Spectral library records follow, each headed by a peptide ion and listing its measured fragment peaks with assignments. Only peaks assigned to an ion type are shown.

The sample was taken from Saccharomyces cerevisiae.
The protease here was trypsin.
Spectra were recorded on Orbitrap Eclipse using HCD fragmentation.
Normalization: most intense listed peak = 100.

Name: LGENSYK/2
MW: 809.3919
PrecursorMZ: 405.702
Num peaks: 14
171.111 4 b2
187.070 3 int. GE
202.083 2 int. NS
244.090 2 int. EN
310.174 14 y2
388.144 7 int. GENS
397.207 7 y3
494.226 3 y4-NH3
511.248 12 y4
622.281 5 y5-H2O
640.291 13 y5
679.301 6 y6-H2O
680.288 5 y6-NH3
697.313 100 y6
Match confidence: firm

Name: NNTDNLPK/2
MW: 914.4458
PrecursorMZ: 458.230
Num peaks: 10
212.066 15 b2-NH3
217.081 12 int. TD
226.154 13 y2-H2O
229.092 9 b2
244.165 100 y2
471.293 18 y4
586.319 31 y5
669.350 14 y6-H2O
687.365 53 y6
784.387 14 y7-NH3
Match confidence: firm